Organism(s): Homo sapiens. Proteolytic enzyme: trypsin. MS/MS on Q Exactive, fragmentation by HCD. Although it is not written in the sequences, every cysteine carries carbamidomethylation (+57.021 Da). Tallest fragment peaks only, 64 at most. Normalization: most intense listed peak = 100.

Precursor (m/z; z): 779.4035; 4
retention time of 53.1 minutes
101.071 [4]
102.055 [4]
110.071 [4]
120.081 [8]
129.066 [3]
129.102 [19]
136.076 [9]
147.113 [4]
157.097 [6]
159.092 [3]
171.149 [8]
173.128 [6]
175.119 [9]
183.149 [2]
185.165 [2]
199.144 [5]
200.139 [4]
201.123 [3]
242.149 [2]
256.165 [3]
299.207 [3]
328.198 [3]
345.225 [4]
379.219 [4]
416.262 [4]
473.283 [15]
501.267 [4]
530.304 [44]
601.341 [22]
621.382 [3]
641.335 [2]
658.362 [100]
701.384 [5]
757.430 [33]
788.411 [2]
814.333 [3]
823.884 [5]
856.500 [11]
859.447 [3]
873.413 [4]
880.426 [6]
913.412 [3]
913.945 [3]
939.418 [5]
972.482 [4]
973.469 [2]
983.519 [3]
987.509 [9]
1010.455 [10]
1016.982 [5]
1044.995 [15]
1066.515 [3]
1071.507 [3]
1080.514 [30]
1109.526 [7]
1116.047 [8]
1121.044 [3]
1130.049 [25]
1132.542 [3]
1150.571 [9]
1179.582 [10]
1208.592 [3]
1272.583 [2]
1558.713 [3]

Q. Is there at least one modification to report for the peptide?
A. No modifications to list.

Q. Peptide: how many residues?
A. Residues: 31.

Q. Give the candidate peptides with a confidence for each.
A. AKVSDSISAQYPVVDHEFDAVVVGAGGAGLR (confidence 99%)

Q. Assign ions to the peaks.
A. 175.12 -> y1; 345.23 -> y3; 416.26 -> y4; 473.28 -> y5; 530.30 -> y6; 601.34 -> y7; 658.36 -> y8; 757.43 -> y9; 379.22 -> y9(2+); 856.50 -> y10; 972.48 -> y29(3+); 200.14 -> b2; 299.21 -> b3; 501.27 -> b5; 701.38 -> b7; 788.41 -> b8; 859.45 -> b9; 987.51 -> b10; 1150.57 -> b11; 913.95 -> b17(2+); 1045.00 -> b19(2+); 1080.51 -> b20(2+); 1130.05 -> b21(2+); 1179.58 -> b22(2+); 328.20 -> y3-17; 641.34 -> y8-17; 1071.51 -> b20-18(2+); 1121.04 -> b21-18(2+); 129.07 -> int GA; 129.10 -> int VG-28; 157.10 -> int VG; 171.15 -> int VV-28; 173.13 -> int SI-28; 199.14 -> int VV; 201.12 -> int SI; 242.15 -> int AGL; 256.17 -> int VVG; 101.07 -> imm(Q); 102.06 -> imm(E); 110.07 -> imm(H); 120.08 -> imm(F); 136.08 -> imm(Y)

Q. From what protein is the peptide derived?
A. Succinate dehydrogenase [ubiquinone] flavoprotein subunit, mitochondrial (SDHA, P31040), residues 45 to 75.

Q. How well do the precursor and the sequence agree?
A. The calculated m/z comes out at 779.4018, for an error of +2.2 ppm.

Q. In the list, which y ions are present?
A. y1, y3, y4, y5, y6, y7, y8, y9, y10 and y29.

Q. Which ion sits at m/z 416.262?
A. At m/z 416.262 the ion is y4, which denotes the last 4 residues (AGLR), charge 1+.